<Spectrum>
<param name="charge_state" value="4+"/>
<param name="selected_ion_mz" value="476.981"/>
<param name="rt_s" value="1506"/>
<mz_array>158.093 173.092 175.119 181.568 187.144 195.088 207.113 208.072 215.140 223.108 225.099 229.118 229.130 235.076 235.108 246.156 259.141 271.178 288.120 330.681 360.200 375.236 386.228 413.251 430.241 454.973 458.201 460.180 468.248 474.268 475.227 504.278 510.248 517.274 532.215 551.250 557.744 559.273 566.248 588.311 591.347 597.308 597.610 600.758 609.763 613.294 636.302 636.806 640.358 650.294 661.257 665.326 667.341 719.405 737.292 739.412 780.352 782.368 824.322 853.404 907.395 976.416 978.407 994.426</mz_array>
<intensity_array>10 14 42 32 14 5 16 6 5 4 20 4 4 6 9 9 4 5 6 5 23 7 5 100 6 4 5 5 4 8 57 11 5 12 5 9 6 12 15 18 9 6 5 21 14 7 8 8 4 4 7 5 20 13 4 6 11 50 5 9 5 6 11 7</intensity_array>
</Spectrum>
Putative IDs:
- SHGSYEYHK[+42.0106]SVIDNAR 0.99
Matched intensity: 33%
Protein: Pyruvate kinase 1 (CDC19, P00549)
Order taken from the database: S1-H2, G3-Y5, H8-K9
Peak assignments: 158.093 (y1-NH3); 175.119 (y1); 225.099 (b2); 229.130 (y2-NH3); 246.156 (y2); 360.200 (y3); 458.201 (y4-NH3); 475.227 (y4); 532.215 (b5); 566.248 (b9²⁺); 588.311 (y5); 600.758 (b10-H2O²⁺); 609.763 (b10²⁺); 650.294 (b11-H2O²⁺); 661.257 (b6); 824.322 (b7)

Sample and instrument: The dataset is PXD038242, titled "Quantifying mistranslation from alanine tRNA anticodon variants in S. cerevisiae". The sample was taken from Saccharomyces cerevisiae. Bead-beating lysis, reduction/alkylation, LysC digestion (or Sulfo-NHS acetylation plus trypsin for Lys variants), C18 stage-tip desalting; C18 nanoLC 95-min gradient, Orbitrap Eclipse data-dependent HCD MS/MS. Recorded for this sample: material: cells; medium: medium lacking leucine and uracil. Protein cleavage by trypsin. Acquisition details: instrument Orbitrap Eclipse, fragmentation HCD.